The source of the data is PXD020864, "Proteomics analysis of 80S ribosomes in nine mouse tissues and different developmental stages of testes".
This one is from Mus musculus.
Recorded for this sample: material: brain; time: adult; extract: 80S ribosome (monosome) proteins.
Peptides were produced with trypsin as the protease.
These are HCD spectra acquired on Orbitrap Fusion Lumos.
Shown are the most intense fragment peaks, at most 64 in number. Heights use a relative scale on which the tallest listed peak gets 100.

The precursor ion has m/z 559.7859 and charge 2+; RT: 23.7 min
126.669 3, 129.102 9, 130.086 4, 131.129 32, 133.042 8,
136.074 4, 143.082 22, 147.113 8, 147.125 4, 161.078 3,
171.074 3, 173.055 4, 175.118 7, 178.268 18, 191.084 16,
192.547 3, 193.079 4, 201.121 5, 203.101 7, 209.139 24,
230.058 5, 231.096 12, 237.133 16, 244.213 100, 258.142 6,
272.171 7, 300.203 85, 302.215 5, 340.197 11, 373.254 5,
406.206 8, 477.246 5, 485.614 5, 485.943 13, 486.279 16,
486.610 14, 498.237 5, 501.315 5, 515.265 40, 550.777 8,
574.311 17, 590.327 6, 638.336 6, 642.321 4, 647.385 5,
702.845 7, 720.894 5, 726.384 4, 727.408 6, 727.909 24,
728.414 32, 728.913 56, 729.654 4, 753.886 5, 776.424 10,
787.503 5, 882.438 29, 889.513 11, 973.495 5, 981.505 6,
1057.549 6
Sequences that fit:
  HVYEIAC[Carbamidomethyl]VK | very likely, 90%
Mods: carbamidomethylation on C7 | Calculated mass: 1117.5590 Da | Intensity explained: 17% | Bond coverage: 6 of 8 | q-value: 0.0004 | Source protein: Large ribosomal subunit protein uL11m (Mrpl11, Q9CQF0) | Location: 116-124 | Taxon: Mus musculus | Precursor neutral mass: 1117.557 Da | Residues whose order the peaks leave open: Y3-E4, C7-V8
Fragment matches: 147.11 y1, 406.21 y3, 477.25 y4, 590.33 y5, 882.44 y7, 981.51 y8, 237.13 b2, 642.32 b5, 129.10 y1-H2O, 130.09 y1-NH3, 209.14 a2, 550.78 precursor-H2O^2+, 133.04 Imm-C(cam), 136.07 Imm-Y